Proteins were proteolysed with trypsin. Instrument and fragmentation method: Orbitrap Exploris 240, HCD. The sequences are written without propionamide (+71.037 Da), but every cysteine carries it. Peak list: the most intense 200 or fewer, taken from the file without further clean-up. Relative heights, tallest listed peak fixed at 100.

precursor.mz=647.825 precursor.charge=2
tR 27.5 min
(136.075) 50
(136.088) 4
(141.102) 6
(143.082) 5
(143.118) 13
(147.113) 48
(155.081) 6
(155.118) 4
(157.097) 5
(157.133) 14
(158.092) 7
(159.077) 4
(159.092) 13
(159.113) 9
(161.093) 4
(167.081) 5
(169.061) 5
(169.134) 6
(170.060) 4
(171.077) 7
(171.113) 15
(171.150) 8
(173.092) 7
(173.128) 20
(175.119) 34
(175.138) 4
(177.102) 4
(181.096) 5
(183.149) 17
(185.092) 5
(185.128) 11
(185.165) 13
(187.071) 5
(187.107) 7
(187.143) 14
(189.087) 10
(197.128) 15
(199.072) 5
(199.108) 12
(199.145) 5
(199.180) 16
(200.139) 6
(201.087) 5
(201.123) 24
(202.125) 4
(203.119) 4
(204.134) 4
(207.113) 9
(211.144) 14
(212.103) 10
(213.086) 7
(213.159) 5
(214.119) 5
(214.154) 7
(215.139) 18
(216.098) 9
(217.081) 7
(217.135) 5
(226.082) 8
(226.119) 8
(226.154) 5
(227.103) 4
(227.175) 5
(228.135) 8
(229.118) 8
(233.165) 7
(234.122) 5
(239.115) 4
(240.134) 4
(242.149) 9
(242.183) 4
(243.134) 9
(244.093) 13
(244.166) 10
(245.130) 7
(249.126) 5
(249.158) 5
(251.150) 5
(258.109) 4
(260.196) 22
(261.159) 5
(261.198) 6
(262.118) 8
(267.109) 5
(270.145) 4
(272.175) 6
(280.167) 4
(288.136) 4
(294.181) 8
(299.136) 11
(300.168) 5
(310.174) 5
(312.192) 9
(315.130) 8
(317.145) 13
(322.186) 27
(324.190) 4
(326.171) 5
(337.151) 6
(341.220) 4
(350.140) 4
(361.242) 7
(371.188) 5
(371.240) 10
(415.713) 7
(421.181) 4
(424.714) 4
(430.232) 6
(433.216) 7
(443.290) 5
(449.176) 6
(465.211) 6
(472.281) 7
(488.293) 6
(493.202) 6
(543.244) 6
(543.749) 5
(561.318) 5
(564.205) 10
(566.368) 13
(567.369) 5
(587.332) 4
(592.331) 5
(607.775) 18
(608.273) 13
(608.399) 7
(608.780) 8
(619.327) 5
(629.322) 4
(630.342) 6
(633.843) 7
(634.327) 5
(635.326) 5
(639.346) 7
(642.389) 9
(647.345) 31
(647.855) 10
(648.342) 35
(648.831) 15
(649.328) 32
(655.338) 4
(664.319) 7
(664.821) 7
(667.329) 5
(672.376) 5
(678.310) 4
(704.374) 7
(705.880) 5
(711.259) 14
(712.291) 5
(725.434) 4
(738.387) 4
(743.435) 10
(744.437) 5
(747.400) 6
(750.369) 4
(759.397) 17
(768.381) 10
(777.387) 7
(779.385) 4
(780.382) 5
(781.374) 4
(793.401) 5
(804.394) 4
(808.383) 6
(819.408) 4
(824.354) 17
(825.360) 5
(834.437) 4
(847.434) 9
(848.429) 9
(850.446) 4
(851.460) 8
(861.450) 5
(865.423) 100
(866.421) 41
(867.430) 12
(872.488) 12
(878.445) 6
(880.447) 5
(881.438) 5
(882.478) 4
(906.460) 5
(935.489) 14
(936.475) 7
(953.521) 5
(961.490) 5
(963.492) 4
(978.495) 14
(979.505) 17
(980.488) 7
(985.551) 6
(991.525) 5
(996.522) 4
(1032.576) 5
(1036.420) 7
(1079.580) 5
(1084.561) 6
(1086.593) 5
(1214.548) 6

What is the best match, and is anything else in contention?
* TSQLPTVMDFR (prob. 99%)

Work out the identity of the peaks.
- y1, 175.119
- y2, 322.186
- y5, 667.329
- y7, 865.423
- y7++, 433.216
- b2, 189.087
- b3, 317.145
- b4, 430.232
- y1-NH3, 158.092
- y8-NH3, 961.490
- b2-H2O, 171.077
- b3-H2O, 299.136
- a2, 161.093
- internal LPT-H2O, 294.181
- internal LPT, 312.192
- y7 13C, 866.421
- y7 13C2, 867.430

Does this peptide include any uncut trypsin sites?
It has none.

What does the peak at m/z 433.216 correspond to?
The peak at m/z 433.216 belongs to y7++, i.e. the last 7 residues (PTVMDFR), charge 2+.

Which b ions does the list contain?
b2, b3 and b4.

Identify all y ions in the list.
y1, y2, y5 and y7.